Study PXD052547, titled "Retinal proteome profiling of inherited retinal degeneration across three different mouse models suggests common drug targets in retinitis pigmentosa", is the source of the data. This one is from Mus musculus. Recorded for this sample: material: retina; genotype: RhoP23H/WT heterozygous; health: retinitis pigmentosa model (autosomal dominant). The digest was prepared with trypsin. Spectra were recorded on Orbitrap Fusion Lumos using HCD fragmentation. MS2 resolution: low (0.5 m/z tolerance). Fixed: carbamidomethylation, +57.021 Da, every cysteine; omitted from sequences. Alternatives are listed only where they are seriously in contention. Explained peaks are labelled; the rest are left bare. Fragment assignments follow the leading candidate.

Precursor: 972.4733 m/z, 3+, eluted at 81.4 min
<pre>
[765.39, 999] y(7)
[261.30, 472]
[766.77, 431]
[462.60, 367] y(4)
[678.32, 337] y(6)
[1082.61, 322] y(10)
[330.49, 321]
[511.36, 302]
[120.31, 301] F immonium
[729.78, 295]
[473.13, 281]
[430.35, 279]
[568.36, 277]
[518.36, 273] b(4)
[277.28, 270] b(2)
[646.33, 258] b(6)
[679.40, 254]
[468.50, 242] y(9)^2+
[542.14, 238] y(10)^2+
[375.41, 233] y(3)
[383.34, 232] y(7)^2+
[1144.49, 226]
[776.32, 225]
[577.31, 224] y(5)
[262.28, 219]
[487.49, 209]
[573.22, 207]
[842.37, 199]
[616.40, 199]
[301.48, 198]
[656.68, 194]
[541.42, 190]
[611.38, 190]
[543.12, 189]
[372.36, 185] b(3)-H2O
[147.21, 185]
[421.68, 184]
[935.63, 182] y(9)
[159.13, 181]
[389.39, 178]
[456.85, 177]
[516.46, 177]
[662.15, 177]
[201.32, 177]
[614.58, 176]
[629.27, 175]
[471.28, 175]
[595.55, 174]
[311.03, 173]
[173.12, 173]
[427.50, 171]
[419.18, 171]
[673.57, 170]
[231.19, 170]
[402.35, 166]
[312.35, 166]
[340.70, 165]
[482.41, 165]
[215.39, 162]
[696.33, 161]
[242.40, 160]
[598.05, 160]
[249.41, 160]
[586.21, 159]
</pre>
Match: EFLQGATITEASAGNDDIFGLSTDSLSR 90%
Calculated mass: 2914.3832 Da | Source protein: Rab-3A-interacting protein (Rab3ip, Q68EF0) | Residues whose order the peaks leave open: E1-F2, L3-Q4, G5-A6, T7-I18, G20-L21, L26-R28